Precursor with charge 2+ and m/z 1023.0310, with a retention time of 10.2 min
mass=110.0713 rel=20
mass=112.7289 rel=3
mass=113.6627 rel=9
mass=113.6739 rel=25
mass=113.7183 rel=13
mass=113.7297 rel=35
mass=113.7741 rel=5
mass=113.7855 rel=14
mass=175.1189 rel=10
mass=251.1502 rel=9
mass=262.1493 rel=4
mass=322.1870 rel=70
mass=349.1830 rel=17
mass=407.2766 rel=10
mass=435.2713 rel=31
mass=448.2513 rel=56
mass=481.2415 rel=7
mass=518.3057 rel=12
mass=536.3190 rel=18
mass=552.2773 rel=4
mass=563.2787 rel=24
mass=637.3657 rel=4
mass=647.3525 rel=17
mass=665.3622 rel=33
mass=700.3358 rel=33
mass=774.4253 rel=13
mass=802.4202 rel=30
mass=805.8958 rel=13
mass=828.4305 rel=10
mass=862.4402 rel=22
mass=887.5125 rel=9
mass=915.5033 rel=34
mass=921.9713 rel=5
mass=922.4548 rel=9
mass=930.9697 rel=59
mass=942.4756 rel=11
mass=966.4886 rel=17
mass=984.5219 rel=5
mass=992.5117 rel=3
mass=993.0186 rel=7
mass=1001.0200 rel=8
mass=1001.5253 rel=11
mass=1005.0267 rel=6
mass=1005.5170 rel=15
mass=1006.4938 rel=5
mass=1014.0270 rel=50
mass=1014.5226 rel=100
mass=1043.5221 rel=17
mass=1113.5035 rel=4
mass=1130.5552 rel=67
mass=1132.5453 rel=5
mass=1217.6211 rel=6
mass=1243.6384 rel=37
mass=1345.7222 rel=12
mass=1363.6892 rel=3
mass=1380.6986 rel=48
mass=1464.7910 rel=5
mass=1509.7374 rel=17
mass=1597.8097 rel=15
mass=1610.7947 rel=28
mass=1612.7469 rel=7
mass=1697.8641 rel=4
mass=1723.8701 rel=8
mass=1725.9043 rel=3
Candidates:
1) IAHLTEHLSTNKHDVSSR [near certain]
Mods: none | Formula: C86H141N29O29 | Bond coverage: 17 of 17 | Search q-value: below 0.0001 | From protein: Small ribosomal subunit protein uS15 (rpsO, B2UNB0) | Neutral mass: 2044.047 Da | Residues the ladder does not order: none
Marked peaks: 175.12 y1 | 262.15 y2 | 349.18 y3 | 448.25 y4 | 563.28 y5 | 700.34 y6 | 828.43 y7 | 942.48 y8 | 1043.52 y9 | 1130.56 y10 | 1243.64 y11 | 1380.70 y12 | 1509.74 y13 | 1610.79 y14 | 805.90 y14²⁺ | 1723.87 y15 | 862.44 y15²⁺ | 930.97 y16²⁺ | 966.49 y17²⁺ | 322.19 b3 | 435.27 b4 | 536.32 b5 | 665.36 b6 | 802.42 b7 | 915.50 b8 | 1217.62 b11 | 1345.72 b12 | 1597.81 b14 | 921.97 y16-H2O²⁺ | 922.45 y16-NH3²⁺ | 518.31 b5-H2O | 647.35 b6-H2O | 984.52 b9-H2O | 407.28 a4 | 637.37 a6 | 774.43 a7 | 887.51 a8 | 1014.03 p-H2O²⁺ | 1014.52 p-NH3²⁺ | 251.15 HL internal | 481.24 HLTE internal | 110.07 imm(H)

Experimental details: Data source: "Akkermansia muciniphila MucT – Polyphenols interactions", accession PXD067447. The sample analysed here came from Akkermansia muciniphila ATCC BAA-835. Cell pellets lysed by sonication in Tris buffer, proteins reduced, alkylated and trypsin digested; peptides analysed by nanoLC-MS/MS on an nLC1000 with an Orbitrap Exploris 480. Sample details: strain: MucT (ATCC BAA-835); material: cells; medium: basal medium; treatment: vehicle control; time: 21 h. enzyme=trypsin. Spectra from Orbitrap Exploris 480, fragmentation method HCD.